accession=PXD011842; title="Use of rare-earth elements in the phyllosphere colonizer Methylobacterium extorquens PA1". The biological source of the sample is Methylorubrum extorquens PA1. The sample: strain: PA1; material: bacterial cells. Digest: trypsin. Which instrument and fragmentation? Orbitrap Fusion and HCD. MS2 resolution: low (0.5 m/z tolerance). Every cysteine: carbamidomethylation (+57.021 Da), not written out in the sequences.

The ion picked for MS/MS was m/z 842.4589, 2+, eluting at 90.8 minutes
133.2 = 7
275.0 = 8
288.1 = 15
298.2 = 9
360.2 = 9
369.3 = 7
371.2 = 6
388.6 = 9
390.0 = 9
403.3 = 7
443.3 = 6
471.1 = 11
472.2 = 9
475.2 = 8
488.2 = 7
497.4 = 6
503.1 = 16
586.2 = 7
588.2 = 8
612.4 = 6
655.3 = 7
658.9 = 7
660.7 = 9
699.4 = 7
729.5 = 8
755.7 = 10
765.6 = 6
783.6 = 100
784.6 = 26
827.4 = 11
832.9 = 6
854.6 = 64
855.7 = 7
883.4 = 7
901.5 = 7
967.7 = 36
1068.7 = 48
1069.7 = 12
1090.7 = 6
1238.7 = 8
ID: IDCGGLTLAPGLIDLR
Confidence: 99%
Theoretical neutral mass: 1682.9025 Da
Error: +0.4 ppm
Share of listed intensity explained: 70%
Cleavages seen: 8 of 15
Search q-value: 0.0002
Neutral mass: 1682.903 Da
Order taken from the database: I1-G4, P10-I13, L15-R16
Identified fragments: 783.6 (y7); 854.6 (y8); 1068.7 (y10); 967.7 (y9); 784.6 (y7 13C); 503.1 (b5); 288.1 (y2); 1069.7 (y10 13C); 1238.7 (y12); 475.2 (a5); 588.2 (a6); 403.3 (y3); 699.4 (b7-H2O); 901.5 (b9); 883.4 (b9-H2O); 855.7 (y8 13C); 765.6 (y7-H2O); 371.2 (b3-H2O); 612.4 (y5-NH3)